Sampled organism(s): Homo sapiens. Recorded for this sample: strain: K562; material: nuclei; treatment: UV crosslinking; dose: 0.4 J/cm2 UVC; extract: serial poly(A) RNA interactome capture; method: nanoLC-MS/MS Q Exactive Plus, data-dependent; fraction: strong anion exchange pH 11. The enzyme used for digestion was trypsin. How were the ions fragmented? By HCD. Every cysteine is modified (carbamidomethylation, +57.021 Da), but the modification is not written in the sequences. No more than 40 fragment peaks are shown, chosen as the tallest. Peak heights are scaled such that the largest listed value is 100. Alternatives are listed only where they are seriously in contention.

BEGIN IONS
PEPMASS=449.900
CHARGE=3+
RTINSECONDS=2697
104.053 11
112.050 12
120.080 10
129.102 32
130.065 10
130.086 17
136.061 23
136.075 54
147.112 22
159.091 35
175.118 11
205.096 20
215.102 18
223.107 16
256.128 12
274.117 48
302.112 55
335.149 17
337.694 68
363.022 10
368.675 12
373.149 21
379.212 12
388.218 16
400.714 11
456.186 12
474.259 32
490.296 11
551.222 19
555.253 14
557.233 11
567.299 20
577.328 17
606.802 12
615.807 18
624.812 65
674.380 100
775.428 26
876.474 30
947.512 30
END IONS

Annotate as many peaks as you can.
  147.11 y1
  490.30 y4
  577.33 y5
  674.38 y6
  337.69 y6²⁺
  775.43 y7
  388.22 y7²⁺
  876.47 y8
  947.51 y9
  474.26 y9²⁺
  567.30 y10²⁺
  624.81 y11²⁺
  215.10 b2
  129.10 y1-H2O
  130.09 y1-NH3
  379.21 y7-H2O²⁺
  615.81 y11-H2O²⁺
  555.25 b5-H2O
  274.12 internal N[+0.9840]W-CO
  302.11 internal N[+0.9840]W
  373.15 internal N[+0.9840]WA
  159.09 Imm-W

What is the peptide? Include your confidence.
VN[+0.9840]WATTPSSQKK
Probability correct: 99%
Other contenders: none close

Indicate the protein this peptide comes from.
Cytotoxic granule associated RNA binding protein TIA1 (TIA1, P31483), residues 78 to 89 (shared; other genes: 1).

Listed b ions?
b2.

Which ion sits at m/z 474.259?
m/z 474.259 represents y9²⁺, namely the last 9 residues (ATTPSSQKK), charge 2+.

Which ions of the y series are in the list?
y1, y4, y5, y6, y7, y8, y9, y10 and y11.